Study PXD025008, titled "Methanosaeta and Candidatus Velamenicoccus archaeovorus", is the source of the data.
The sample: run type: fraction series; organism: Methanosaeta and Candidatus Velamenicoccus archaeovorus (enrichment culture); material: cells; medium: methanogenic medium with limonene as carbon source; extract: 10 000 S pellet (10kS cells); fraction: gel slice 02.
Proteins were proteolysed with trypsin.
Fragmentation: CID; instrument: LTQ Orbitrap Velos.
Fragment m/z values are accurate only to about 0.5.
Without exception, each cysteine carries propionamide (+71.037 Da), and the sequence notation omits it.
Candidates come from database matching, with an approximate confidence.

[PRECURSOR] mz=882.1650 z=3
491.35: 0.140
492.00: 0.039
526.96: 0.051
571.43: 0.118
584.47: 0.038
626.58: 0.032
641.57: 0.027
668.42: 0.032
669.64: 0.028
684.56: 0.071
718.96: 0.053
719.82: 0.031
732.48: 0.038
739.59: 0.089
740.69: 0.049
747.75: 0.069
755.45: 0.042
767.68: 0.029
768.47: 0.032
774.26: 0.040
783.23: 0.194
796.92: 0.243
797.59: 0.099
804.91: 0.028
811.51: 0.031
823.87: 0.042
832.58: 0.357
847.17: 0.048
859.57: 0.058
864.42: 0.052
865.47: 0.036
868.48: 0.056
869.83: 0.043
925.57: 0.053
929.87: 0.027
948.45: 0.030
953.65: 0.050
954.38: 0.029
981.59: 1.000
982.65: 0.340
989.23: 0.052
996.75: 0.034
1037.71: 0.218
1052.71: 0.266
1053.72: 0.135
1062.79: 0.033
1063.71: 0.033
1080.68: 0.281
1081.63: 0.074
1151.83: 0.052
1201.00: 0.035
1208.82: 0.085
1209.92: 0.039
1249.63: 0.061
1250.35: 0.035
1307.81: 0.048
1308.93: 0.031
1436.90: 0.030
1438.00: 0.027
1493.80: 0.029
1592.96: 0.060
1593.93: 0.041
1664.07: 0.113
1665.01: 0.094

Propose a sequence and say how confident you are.
VNLLDLAELVQVEGVAPEALPDLVK 99%

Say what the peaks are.
mz,ion
491.35,y9 2+ or b9 2+
526.96,y10 2+
571.43,y5
668.42,b6
684.56,y6
739.59,b7
740.69,b7 isotope
783.23,y15 2+
796.92,b15 2+
832.58,y16 2+ or b16 2+
868.48,b8
981.59,y9 or b9
989.23,y19 2+
1037.71,b20 2+
1052.71,y10
1053.72,y10 isotope
1062.79,b10-H2O
1080.68,b10
1081.63,b10 isotope
1151.83,y11
1208.82,y12 or b11
1307.81,b12
1308.93,b12 isotope
1493.80,b14
1592.96,b15
1593.93,b15 isotope
1664.07,y16 or b16